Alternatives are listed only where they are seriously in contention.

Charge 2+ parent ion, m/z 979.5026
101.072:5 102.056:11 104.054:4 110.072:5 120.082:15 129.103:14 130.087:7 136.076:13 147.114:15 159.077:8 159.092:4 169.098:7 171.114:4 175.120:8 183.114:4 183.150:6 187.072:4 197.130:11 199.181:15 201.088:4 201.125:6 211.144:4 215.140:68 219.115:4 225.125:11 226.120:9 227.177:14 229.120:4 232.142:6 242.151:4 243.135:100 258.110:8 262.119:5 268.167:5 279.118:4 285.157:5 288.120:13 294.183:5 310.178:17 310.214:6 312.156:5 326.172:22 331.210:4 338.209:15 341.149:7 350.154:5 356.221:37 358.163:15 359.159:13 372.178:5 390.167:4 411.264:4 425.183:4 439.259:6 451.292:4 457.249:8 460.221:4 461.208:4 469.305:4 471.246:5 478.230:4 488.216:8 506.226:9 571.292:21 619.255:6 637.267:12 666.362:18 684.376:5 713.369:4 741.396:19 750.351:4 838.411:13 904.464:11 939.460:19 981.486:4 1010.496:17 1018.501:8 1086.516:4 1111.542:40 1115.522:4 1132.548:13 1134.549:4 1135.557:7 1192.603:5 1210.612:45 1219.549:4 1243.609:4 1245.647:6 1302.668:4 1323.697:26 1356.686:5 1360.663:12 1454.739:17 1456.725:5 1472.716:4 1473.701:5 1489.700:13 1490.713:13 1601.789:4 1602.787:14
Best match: ELILEDLNNYGINFYK, 99%
Mods: none | Formula: C91H136N20O28 | Mass error: +3.8 ppm | Bond coverage: 14 of 15 | Observed mass: 1956.991 Da
Annotation: 147.114 is y1, 310.178 is y2, 457.249 is y3, 571.292 is y4, 684.376 is y5, 741.396 is y6, 904.464 is y7, 1018.501 is y8, 1132.548 is y9, 1245.647 is y10, 1360.663 is y11, 1489.700 is y12, 1602.787 is y13, 243.135 is b2, 356.221 is b3, 469.305 is b4, 713.369 is b6, 129.103 is y1-H2O, 130.087 is y1-NH3, 1115.522 is y9-NH3, 225.125 is b2-H2O, 338.209 is b3-H2O, 451.292 is b4-H2O, 102.056 is a1, 215.140 is a2, 171.114 is internal GI, 199.181 is internal LI-CO, 201.125 is internal DL-CO, 227.177 is internal LI, 229.120 is internal DL, 262.119 is internal NF, 285.157 is internal GIN, 358.163 is internal LED, 425.183 is internal NFY, 471.246 is internal ILED, 120.082 is imm(F), 136.076 is imm(Y), 1490.713 is y12 M+1
Looks chimeric with: TGEAFMIVTATGDSTFVGR (2+, m/z 980.48): 159.077 is b2, 175.120 is y1, 232.142 is y2, 288.120 is b3, 331.210 is y3, 359.159 is b4, 506.226 is b5, 637.267 is b6, 666.362 is y6, 750.351 is b7, 838.411 is y8, 939.460 is y9, 1010.496 is y10, 1111.542 is y11, 1210.612 is y12, 1323.697 is y13, 1454.739 is y14

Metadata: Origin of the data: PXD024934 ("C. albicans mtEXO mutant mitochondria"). Material from Candida albicans was analysed. The proteins had been digested by trypsin. Mass spectrometer LTQ Orbitrap Elite, fragmentation HCD.